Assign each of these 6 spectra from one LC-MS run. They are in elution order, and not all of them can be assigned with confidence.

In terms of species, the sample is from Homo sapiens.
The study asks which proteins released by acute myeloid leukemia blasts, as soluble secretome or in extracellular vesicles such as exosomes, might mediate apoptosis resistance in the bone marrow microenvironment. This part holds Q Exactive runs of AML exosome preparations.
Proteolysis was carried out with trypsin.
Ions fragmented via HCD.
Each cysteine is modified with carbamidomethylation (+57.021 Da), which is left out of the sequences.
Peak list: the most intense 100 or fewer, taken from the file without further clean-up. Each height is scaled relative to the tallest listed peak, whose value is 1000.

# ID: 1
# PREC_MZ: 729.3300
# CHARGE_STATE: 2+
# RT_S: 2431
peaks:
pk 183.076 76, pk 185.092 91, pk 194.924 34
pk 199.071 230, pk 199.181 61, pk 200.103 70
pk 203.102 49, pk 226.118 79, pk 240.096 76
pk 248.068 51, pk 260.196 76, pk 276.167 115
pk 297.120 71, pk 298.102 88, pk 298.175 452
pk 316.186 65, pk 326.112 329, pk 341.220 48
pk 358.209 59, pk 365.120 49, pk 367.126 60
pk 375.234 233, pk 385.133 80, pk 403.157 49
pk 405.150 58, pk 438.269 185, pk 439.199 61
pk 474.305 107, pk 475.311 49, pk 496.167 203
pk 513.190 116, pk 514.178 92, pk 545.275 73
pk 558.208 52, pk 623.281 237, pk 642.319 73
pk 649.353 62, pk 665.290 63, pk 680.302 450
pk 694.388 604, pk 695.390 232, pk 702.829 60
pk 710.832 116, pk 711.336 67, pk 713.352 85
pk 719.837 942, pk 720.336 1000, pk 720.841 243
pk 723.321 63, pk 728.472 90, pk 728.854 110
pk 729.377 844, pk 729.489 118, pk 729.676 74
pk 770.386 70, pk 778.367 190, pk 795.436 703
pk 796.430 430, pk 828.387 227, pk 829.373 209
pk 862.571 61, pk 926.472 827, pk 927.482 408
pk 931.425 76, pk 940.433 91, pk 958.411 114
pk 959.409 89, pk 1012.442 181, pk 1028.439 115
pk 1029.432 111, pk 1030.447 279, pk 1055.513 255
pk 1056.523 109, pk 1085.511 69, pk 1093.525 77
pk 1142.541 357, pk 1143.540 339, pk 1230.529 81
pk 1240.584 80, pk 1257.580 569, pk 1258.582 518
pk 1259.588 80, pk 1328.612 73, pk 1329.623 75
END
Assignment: QADSEMTGYVVTR at M+1
Posterior probability: 0.85
From protein: Mitogen-activated protein kinase 12 (MAPK12, P53778)
Residues: 177-189
Matched peaks: b2-NH3 = 183.08 | b2 = 200.10 | y2 = 276.17 | b3-H2O = 297.12 | b3-NH3 = 298.10 | y3-NH3 = 358.21 | y3 = 375.23 | b4-NH3 = 385.13 | y4 = 474.31 | y4 isotope = 475.31 | b5-H2O = 513.19 | b5-NH3 = 514.18 | y6 = 694.39 | y6 isotope = 695.39 | precursor-H2O^2 = 719.84 | precursor-NH3^2 = 720.34 | precursor-NH3^2 isotope = 720.84 | y7 = 795.44 | y8 = 926.47 | y8 isotope = 927.48 | y9 = 1055.51 | y9 isotope = 1056.52 | y10 = 1142.54 | y10 isotope = 1143.54 | y11 = 1257.58 | y11 isotope = 1258.58 | y11 2nd isotope = 1259.59 | y12 = 1328.61 | y12 isotope = 1329.62

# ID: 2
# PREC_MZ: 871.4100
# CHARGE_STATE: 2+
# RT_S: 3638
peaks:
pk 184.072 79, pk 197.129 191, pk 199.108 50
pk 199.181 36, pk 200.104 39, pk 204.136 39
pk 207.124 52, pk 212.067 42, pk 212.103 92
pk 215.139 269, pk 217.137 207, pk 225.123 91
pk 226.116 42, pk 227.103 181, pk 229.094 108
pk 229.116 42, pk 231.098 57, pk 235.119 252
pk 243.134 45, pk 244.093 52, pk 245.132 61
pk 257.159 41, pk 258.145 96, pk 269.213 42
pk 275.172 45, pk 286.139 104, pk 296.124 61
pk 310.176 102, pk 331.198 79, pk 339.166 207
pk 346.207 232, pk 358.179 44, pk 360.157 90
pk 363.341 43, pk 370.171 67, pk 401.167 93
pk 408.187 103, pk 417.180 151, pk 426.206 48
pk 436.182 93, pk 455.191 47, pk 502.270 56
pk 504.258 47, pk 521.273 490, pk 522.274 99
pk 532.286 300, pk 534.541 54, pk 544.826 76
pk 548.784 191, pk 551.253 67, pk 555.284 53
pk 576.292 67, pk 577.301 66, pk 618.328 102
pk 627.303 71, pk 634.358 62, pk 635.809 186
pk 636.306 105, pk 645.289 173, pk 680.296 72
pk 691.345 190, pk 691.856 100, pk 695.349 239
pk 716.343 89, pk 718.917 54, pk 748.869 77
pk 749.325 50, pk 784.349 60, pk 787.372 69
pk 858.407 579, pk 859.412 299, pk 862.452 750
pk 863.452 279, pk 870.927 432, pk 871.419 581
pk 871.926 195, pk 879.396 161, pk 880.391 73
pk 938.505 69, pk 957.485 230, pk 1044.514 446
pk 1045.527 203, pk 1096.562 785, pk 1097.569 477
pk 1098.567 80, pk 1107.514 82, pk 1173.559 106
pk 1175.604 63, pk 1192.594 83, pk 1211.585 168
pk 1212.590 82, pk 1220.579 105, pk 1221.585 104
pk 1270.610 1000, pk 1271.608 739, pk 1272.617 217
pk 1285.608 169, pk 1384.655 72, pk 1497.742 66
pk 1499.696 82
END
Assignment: EINN[+0.9840]PESVYYWAQK
Posterior probability: 0.65
Not ruled out: EINNPESVYYWAQK at M+1 (0.15); EIN[+0.9840]NPESVYYWAQK (0.15)
From protein: Deoxyhypusine synthase (DHPS, P49366)
Residues: 213-226
Matched peaks under the best match: a2 = 215.14 | b2-H2O = 225.12 | b2 = 243.13 | y2-H2O = 257.16 | y2-NH3 = 258.15 | y2 = 275.17 | b3-H2O = 339.17 | y3 = 346.21 | y4 = 532.29 | b5-H2O = 551.25 | y10-NH3^2 = 627.30 | y10^2 = 635.81 | y10^2 isotope = 636.31 | b6-H2O = 680.30 | y5 = 695.35 | y6 = 858.41 | y6 isotope = 859.41 | y7 = 957.49 | y8 = 1044.51 | y9 = 1173.56 | y10 = 1270.61 | y10 isotope = 1271.61 | y10 2nd isotope = 1272.62 | y12 = 1499.70

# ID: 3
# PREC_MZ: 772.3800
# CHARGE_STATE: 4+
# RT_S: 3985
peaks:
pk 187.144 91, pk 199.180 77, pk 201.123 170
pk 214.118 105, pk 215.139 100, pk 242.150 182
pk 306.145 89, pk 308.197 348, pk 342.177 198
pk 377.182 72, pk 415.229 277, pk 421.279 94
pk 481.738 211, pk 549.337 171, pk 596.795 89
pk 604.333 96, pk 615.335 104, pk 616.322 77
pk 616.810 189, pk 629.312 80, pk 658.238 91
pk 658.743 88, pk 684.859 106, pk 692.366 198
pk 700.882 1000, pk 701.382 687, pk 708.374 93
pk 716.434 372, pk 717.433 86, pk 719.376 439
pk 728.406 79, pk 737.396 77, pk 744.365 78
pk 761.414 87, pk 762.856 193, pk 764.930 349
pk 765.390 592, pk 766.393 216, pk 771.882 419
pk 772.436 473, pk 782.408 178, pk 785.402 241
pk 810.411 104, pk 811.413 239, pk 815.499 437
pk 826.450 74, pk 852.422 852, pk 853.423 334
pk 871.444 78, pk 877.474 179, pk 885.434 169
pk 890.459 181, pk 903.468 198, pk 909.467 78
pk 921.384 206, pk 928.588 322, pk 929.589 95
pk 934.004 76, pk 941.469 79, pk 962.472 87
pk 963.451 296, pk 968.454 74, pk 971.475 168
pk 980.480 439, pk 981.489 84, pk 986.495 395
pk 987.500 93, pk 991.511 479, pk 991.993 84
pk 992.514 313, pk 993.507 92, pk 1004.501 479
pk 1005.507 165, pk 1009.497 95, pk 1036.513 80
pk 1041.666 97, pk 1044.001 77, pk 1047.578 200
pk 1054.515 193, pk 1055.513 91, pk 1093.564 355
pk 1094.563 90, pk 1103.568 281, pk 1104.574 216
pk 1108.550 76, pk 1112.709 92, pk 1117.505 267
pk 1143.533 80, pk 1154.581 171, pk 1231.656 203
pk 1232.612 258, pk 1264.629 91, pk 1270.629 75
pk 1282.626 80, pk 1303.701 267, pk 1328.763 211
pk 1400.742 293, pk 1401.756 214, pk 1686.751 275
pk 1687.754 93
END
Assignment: KYLAGADPSTVEMCYPPIIQSGGNYNLK
Posterior probability: 0.90
From protein: FACT complex subunit SPT16 (SUPT16H, Q9Y5B9)
Residues: 229-256
Matched peaks: TV internal = 201.12 | IQ internal = 242.15 | PPI internal = 308.20 | PPII internal = 421.28 | y9-H2O^2 = 481.74 | PPIIQ internal = 549.34 | b12^2 = 616.81 | y13-NH3^2 = 692.37 | y13^2 = 700.88 | y13^2 isotope = 701.38 | y6 = 708.37 | b7 = 719.38 | y7 = 765.39 | y7 isotope = 766.39 | y14^2 = 782.41 | y8 = 852.42 | y8 isotope = 853.42 | b9-H2O = 885.43 | b9 = 903.47 | y9-H2O = 962.47 | y9-NH3 = 963.45 | y9 = 980.48 | y9 isotope = 981.49 | b10-H2O = 986.50 | b10-H2O isotope = 987.50 | b10 = 1004.50 | b10 isotope = 1005.51 | y10 = 1093.56 | y10 isotope = 1094.56 | b11 = 1103.57 | b11 isotope = 1104.57 | b12 = 1232.61 | y12 = 1303.70 | y13 = 1400.74 | y13 isotope = 1401.76 | b15 = 1686.75 | b15 isotope = 1687.75

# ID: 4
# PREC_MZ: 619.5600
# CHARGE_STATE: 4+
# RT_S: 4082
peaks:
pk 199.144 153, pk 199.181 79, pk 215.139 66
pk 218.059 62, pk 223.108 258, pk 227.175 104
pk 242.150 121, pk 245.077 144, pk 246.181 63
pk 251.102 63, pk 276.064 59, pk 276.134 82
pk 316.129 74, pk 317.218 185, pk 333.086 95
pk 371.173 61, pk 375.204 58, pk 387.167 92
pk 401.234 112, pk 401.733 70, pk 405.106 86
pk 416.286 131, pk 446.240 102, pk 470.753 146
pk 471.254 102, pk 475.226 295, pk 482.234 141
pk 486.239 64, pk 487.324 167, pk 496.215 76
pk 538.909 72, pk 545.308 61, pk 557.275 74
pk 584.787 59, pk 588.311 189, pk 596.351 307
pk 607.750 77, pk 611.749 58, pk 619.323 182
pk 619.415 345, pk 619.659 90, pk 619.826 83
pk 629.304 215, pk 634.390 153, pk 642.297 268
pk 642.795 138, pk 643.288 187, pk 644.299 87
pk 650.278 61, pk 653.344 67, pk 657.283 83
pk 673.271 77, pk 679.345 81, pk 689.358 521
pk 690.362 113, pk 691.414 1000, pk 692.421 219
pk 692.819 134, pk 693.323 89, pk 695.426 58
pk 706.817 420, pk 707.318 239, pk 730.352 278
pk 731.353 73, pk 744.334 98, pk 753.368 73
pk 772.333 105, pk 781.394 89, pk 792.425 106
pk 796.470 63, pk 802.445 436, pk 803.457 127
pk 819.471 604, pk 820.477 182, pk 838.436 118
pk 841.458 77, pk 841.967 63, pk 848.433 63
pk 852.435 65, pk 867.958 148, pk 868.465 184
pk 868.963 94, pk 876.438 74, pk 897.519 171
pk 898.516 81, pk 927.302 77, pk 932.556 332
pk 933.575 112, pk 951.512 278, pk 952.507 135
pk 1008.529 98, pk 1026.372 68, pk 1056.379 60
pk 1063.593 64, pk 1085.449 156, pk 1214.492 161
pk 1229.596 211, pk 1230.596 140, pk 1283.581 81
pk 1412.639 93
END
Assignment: VVGIHM[+15.9949]QGLGCDEMLQGFAVAVK
Posterior probability: 0.99
From protein: Glutathione reductase, mitochondrial (GSR, P00390)
Residues: 474-496
Matched peaks: b2 = 199.14 | GC internal = 218.06 | LQ internal = 242.15 | DE internal = 245.08 | y2 = 246.18 | CD internal = 276.06 | GFA internal = 276.13 | y3 = 317.22 | GCD internal = 333.09 | GFAV internal = 375.20 | CDE internal = 405.11 | y4 = 416.29 | LQGF internal = 446.24 | y5 = 487.32 | b11^2 = 584.79 | y11-NH3^2 = 588.31 | y6 = 634.39 | b12^2 = 642.30 | b12^2 isotope = 642.80 | b6 = 653.34 | y7 = 691.41 | y7 isotope = 692.42 | b13^2 = 706.82 | b13^2 isotope = 707.32 | b14^2 = 772.33 | y8-NH3 = 802.45 | y8 = 819.47 | y8 isotope = 820.48 | y9 = 932.56 | b9 = 951.51 | b9 isotope = 952.51 | b10 = 1008.53 | y10 = 1063.59 | b12 = 1283.58 | b13 = 1412.64

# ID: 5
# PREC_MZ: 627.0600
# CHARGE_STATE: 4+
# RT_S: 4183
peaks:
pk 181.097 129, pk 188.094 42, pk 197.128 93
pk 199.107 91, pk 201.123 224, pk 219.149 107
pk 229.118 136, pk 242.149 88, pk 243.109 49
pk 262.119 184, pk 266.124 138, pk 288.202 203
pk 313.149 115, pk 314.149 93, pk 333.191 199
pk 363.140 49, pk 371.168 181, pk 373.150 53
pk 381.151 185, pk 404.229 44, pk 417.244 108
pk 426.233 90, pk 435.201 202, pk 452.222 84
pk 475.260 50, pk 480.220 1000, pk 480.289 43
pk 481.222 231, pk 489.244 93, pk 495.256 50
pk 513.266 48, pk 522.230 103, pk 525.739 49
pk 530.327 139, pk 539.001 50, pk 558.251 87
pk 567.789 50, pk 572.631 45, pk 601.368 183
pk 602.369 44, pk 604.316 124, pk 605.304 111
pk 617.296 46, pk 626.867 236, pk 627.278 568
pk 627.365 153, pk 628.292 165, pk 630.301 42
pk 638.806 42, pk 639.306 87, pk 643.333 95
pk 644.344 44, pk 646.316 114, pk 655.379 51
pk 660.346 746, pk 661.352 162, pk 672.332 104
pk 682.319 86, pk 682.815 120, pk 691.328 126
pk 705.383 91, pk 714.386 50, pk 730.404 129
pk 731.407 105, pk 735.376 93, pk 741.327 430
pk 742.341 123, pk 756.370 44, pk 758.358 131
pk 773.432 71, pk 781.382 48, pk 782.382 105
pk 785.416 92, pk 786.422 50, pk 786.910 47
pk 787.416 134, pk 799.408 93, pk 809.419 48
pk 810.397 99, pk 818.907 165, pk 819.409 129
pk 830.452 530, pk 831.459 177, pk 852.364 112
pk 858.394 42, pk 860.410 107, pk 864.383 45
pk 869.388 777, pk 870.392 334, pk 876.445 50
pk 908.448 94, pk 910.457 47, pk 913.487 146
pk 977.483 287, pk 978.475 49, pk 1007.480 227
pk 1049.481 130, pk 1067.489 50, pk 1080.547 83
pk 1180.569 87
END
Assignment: HQDVFNQPTLNSFM[+15.9949]GLGQAAWK
Posterior probability: 0.99
From protein: Fumarylacetoacetase (FAH, P16930)
Residues: 58-79
Matched peaks: PT-H2O internal = 181.10 | PT internal = 199.11 | NQ internal = 243.11 | FN internal = 262.12 | b2 = 266.12 | y2 = 333.19 | b3-H2O = 363.14 | b6^2 = 371.17 | b3 = 381.15 | y3 = 404.23 | PTLN internal = 426.23 | b7^2 = 435.20 | a4 = 452.22 | y4 = 475.26 | b4 = 480.22 | b4 isotope = 481.22 | y9^2 = 489.24 | PTLNS internal = 513.27 | b9-NH3^2 = 525.74 | b11-H2O^2 = 638.81 | b11-NH3^2 = 639.31 | y6 = 660.35 | y6 isotope = 661.35 | b12-H2O^2 = 682.32 | b12-NH3^2 = 682.82 | b12^2 = 691.33 | b6 = 741.33 | y7 = 773.43 | y15-CH4SO^2 = 786.91 | y15-NH3^2 = 810.40 | y15^2 = 818.91 | y15^2 isotope = 819.41 | y8 = 830.45 | y8 isotope = 831.46 | b7-NH3 = 852.36 | b7 = 869.39 | b7 isotope = 870.39 | y9-CH4SO = 913.49 | y9 = 977.48 | b9-H2O = 1049.48 | b9 = 1067.49 | b10 = 1180.57

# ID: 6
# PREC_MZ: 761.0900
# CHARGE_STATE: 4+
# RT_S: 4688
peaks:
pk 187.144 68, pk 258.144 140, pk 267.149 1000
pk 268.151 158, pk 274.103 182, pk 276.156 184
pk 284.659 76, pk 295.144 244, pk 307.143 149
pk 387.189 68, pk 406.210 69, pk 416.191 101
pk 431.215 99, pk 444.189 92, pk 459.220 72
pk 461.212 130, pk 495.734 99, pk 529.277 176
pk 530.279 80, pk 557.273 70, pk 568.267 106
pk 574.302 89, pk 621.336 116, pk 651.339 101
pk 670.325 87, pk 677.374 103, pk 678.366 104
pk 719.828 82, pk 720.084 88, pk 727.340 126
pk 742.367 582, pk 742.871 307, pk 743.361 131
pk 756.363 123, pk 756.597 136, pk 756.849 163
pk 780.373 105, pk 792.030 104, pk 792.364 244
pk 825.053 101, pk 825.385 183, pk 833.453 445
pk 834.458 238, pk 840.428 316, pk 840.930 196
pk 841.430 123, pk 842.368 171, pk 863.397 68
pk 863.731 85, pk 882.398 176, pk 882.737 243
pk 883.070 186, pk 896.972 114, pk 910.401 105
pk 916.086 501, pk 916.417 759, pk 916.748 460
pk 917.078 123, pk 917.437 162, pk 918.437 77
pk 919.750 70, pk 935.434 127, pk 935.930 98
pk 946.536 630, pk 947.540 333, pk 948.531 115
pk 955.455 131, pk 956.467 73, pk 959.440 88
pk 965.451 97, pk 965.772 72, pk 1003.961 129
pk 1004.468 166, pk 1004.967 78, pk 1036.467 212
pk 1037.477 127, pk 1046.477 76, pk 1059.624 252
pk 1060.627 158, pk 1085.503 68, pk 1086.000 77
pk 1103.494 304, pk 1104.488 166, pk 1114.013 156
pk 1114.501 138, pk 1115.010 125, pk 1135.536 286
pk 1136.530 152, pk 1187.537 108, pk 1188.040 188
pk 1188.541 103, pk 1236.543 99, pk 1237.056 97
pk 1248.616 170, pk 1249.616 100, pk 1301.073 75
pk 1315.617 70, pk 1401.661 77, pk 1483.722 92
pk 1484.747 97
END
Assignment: FFTGDVFGYHGYTFANLGEHEFVEEK at M+1
Posterior probability: 0.90
From protein: SUMO-activating enzyme subunit 1 (SAE1, Q9UBE0)
Residues: 153-178
Matched peaks: y2-H2O = 258.14 | a2 = 267.15 | a2 isotope = 268.15 | TGD internal = 274.10 | y2 = 276.16 | b2 = 295.14 | y3-H2O = 387.19 | y7^2 = 459.22 | y5 = 651.34 | precursor-NH3^4 = 756.60 | precursor-NH3^4 isotope = 756.85 | y6 = 780.37 | y20^3 = 792.03 | y20^3 isotope = 792.36 | y21^3 = 825.05 | y14^2 = 825.39 | y22^3 = 863.40 | y22^3 isotope = 863.73 | y23^3 = 882.40 | y23^3 isotope = 882.74 | y23^3 2nd isotope = 883.07 | y24^3 = 916.09 | y24^3 isotope = 916.42 | y24^3 2nd isotope = 916.75 | y24^3 3rd isotope = 917.08 | y7 = 917.44 | y7 isotope = 918.44 | y16^2 = 935.43 | y16^2 isotope = 935.93 | y17^2 = 1003.96 | y17^2 isotope = 1004.47 | y17^2 2nd isotope = 1004.97 | y8 = 1046.48 | y18^2 = 1085.50 | y18^2 isotope = 1086.00 | y9 = 1103.49 | y9 isotope = 1104.49 | y19^2 = 1114.01 | y20^2 = 1187.54 | y20^2 isotope = 1188.04 | y20^2 2nd isotope = 1188.54 | y12 = 1401.66